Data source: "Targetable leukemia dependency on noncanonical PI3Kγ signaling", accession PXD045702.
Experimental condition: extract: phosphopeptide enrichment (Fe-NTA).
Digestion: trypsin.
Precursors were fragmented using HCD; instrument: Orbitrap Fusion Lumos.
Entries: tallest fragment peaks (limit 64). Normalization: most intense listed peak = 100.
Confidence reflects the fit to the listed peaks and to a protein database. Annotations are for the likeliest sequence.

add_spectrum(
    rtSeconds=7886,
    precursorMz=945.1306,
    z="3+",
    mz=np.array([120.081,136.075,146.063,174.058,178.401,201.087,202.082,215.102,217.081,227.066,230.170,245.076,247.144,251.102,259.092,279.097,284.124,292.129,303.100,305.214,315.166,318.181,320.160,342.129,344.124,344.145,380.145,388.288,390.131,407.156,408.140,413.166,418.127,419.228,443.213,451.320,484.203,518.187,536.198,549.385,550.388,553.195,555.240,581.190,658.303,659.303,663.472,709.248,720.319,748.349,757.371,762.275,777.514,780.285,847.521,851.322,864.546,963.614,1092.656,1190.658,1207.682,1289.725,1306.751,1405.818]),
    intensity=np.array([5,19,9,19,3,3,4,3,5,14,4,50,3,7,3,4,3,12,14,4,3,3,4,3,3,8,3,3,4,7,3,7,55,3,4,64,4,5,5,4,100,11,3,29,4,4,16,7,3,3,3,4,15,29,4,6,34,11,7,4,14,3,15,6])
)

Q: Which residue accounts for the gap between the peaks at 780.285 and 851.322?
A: The spacing of 71.037 matches alanine (A), whose residue mass is 71.037.

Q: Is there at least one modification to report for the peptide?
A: Yes, this peptide has acetylation on the N-terminus and a TMTpro tag on K22.

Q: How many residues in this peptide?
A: 22 residues in total.

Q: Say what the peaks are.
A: y1 +K[TMTpro] = 451.320 | y2 +V = 550.388 | y3 +I = 663.472 | y4 +N = 777.514 | y5 +S = 864.546 | y6 +V = 963.614 | y7 +E = 1092.656 | y8 +D = 1207.682 | y9 +V = 1306.751 | y10 +V = 1405.818 | b1 +[Acetyl]-M = 174.058 | b2 +E = 303.100 | b3 +D = 418.127 | b4 +Y = 581.190 | b5 +Q = 709.248 | b6 +A = 780.285 | b7 +A = 851.322 | y5-NH3 = 847.521 | y8-NH3 = 1190.658 | y9-NH3 = 1289.725 | b6-H2O = 762.275 | a1 = 146.063 | a3 = 390.131 | a4 = 553.195 | internal AE = 201.087 | internal SN = 202.082 | internal VD = 215.102 | internal ED-CO = 217.081 | internal ED-H2O = 227.066 | internal ED = 245.076 | internal FV = 247.144 | internal DY-CO = 251.102 | internal EE = 259.092 | internal DY = 279.097 | internal YQ = 292.129 | internal SNI = 315.166 | internal AFV = 318.181 | internal TAF = 320.160 | internal VDE = 344.145 | internal DYQ = 407.156 | internal EDY = 408.140 | internal TAFV = 419.228 | internal VVDE = 443.213 | internal EDYQ = 536.198 | immonium F = 120.081 | immonium Y = 136.075 | cleaved tag = 305.214

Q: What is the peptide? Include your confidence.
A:
1. [Acetyl]-MEDYQAAEETAFVVDEVSNIVK[TMTpro], 0.99

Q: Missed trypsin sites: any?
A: None present.

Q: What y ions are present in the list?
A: y1, y2, y3, y4, y5, y6, y7, y8, y9 and y10.